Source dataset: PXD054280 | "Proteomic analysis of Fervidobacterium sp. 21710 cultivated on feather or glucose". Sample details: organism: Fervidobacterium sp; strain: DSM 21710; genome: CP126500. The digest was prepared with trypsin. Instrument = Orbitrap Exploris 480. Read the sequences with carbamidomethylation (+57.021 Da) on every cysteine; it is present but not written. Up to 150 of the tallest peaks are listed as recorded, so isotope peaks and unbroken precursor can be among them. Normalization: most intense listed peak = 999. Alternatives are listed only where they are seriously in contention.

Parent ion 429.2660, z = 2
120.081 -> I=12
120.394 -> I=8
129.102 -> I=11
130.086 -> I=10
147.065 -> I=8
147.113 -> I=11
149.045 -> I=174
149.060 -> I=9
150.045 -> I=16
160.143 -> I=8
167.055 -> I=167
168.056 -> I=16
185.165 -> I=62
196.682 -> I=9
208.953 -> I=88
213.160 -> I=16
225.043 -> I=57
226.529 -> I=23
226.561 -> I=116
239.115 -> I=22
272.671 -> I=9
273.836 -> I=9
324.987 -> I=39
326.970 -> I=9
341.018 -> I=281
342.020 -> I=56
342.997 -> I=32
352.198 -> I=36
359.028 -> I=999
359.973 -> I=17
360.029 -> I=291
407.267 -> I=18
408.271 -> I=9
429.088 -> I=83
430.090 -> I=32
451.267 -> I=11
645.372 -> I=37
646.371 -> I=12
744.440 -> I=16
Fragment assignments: 147.11 [y1 +K], 407.27 [y3 +LF], 645.37 [y5 +TH], 744.44 [y6 +V], 213.16 [b2 +LV], 451.27 [b4 +TH], 129.10 [y1-18], 130.09 [y1-17], 185.17 [a2], 120.08 [F immonium], 408.27 [y3+i], 646.37 [y5+i]
Proposed peptide: LVTHLFK
Posterior probability: 0.60
Measured neutral mass: 856.517 Da